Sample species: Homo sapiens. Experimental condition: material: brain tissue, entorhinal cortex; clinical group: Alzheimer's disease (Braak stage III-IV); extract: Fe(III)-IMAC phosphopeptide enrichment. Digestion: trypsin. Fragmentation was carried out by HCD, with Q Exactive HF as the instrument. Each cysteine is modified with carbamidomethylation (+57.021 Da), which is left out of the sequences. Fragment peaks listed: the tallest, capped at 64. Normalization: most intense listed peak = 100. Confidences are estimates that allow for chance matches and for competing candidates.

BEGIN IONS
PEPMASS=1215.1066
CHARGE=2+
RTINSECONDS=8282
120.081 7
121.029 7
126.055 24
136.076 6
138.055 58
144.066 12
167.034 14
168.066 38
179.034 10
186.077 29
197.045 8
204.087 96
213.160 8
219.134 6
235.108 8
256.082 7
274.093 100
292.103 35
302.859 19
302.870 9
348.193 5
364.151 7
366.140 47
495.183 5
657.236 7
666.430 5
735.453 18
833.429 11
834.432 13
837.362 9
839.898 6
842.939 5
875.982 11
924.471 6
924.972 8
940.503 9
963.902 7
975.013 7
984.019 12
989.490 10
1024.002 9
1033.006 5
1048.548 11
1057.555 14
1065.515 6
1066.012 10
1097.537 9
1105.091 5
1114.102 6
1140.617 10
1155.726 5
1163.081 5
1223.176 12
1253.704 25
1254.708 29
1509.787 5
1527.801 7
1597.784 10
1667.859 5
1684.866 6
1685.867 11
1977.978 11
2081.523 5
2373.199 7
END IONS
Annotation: 219.134 [y2 +LS] | 1065.515 [y19^2] | 213.160 [b2 +VL] | 666.430 [b6] | 833.429 [b7 +S[+79.9663]] | 1140.617 [b10 +PPL] | 1253.704 [b11 +I] | 1684.866 [b16] | 842.939 [b16^2] | 924.471 [b17^2 +Y] | 348.193 [y3-H2O] | 735.453 [b7-H3PO4] | 1155.726 [b11-H3PO4] | 834.432 [b16-NH3^2] | 1024.002 [b19-NH3^2] | 1097.537 [b20-NH3^2] | 120.081 [imm F] | 136.076 [imm Y] | 924.972 [b17^2+i] | 1066.012 [y19^2+i] | 1254.708 [b11+i] | 1685.867 [b16+i]
Proposed peptide: VLSPLRS[+79.9663]PPLIGSESAYESFLS
Match confidence: 90%
Elemental formula: C107H170N25O37P; Theoretical neutral mass: 2428.1927 Da; Precursor error: +2.4 ppm; Backbone bonds with an ion: 9 of 21; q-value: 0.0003; Source protein: Microtubule-associated protein 1B (MAP1B, P46821); Residues: 1394-1415; Specificity: one end was not made by the enzyme